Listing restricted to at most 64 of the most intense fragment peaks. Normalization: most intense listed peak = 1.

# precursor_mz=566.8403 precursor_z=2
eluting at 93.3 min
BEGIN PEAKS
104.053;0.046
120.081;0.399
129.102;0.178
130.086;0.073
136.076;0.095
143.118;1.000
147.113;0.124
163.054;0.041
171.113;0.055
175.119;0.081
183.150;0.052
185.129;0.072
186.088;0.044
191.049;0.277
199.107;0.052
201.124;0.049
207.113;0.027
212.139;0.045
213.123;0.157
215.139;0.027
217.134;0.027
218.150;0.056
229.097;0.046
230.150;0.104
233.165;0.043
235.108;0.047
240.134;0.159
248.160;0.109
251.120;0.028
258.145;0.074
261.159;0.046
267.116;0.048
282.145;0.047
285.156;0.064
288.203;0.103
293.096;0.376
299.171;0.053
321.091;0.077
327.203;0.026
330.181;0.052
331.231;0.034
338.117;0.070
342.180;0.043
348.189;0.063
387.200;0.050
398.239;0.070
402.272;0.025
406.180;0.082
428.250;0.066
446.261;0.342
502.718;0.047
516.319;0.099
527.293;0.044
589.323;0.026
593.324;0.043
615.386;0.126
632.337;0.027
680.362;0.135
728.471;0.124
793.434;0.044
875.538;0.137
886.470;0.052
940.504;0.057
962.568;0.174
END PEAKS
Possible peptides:
- [Carbamidomethyl]-LSFLVNALAK	85%
PTMs: carbamidomethylation on the N-terminus; Cleavages seen: 9 of 9; Protein: BPI fold-containing family B member 1 (BPIFB1, Q8TDL5); Protein positions: 173-182; Observed mass: 1131.666 Da
Marked peaks:
BEGIN PEAKS
104.053;0.046 [?]
120.081;0.399 [immonium F]
129.102;0.178 [y1-H2O]
130.086;0.073 [y1-NH3]
136.076;0.095 [?]
143.118;1.000 [a1]
147.113;0.124 [y1]
163.054;0.041 [?]
171.113;0.055 [b1]
175.119;0.081 [?]
183.150;0.052 [?]
185.129;0.072 [internal AL]
186.088;0.044 [internal NA]
191.049;0.277 [?]
199.107;0.052 [?]
201.124;0.049 [y2-NH3]
207.113;0.027 [internal SF-CO]
212.139;0.045 [?]
213.123;0.157 [?]
215.139;0.027 [?]
217.134;0.027 [?]
218.150;0.056 [y2]
229.097;0.046 [?]
230.150;0.104 [a2]
233.165;0.043 [internal FL-CO]
235.108;0.047 [internal SF]
240.134;0.159 [b2-H2O]
248.160;0.109 [?]
251.120;0.028 [?]
258.145;0.074 [b2]
261.159;0.046 [internal FL]
267.116;0.048 [?]
282.145;0.047 [?]
285.156;0.064 [internal VNA]
288.203;0.103 [?]
293.096;0.376 [?]
299.171;0.053 [internal NAL]
321.091;0.077 [?]
327.203;0.026 [internal LVN]
330.181;0.052 [internal SFL-H2O]
331.231;0.034 [y3]
338.117;0.070 [?]
342.180;0.043 [?]
348.189;0.063 [internal SFL]
387.200;0.050 [b3-H2O]
398.239;0.070 [internal LVNA]
402.272;0.025 [y4]
406.180;0.082 [?]
428.250;0.066 [?]
446.261;0.342 [?]
502.718;0.047 [?]
516.319;0.099 [y5]
527.293;0.044 [?]
589.323;0.026 [?]
593.324;0.043 [?]
615.386;0.126 [y6]
632.337;0.027 [?]
680.362;0.135 [?]
728.471;0.124 [y7]
793.434;0.044 [?]
875.538;0.137 [y8]
886.470;0.052 [?]
940.504;0.057 [?]
962.568;0.174 [y9]
END PEAKS

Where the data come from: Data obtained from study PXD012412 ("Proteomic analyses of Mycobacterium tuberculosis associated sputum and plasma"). Species in the dataset: Mycobacterium tuberculosis and Homo sapiens. The sample: extract: FASP tryptic digest. The peptides come from proteins digested with trypsin. Spectra from Q Exactive, fragmentation method HCD.